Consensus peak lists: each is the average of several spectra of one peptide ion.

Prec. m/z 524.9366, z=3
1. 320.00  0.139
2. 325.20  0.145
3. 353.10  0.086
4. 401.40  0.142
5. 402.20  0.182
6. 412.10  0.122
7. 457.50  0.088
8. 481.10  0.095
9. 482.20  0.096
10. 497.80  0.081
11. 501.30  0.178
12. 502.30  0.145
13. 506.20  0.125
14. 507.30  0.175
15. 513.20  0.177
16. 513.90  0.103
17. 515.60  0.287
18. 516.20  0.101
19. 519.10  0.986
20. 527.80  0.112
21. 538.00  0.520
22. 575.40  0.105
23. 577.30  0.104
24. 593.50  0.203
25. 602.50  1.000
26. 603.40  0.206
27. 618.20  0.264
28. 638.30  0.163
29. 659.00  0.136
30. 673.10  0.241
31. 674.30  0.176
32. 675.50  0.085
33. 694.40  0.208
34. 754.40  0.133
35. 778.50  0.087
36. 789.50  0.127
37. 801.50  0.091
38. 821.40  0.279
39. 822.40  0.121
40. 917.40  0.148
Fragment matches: 602.50 -> y9++; 519.10 -> precursor-H2O+++; 538.00 -> y8++; 694.40 -> y11++; 402.20 -> y3; 501.30 -> y4; 638.30 -> y5; 401.40 -> y6++; 659.00 -> y10++; 482.20 -> b5-NH3 or y12+++; 481.10 -> b5-H2O; 801.50 -> y6; 353.10 -> b4-NH3
Interpretation: QGAIEC[+57.0215]IYHVVQR
Match probability: 0.99
Mods: carbamidomethylation on C6; Calculated mass: 1571.7878 Da; Share of listed intensity explained: 49%; Bond coverage: 8 of 12; Protein: TATA-binding protein-associated factor mot1 (mot1, O43065); Location: 1255-1267; Species: Schizosaccharomyces pombe

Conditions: The sample originates from Schizosaccharomyces pombe. Fragmentation technique: CID. Expect fragment mass errors of up to 0.5 m/z.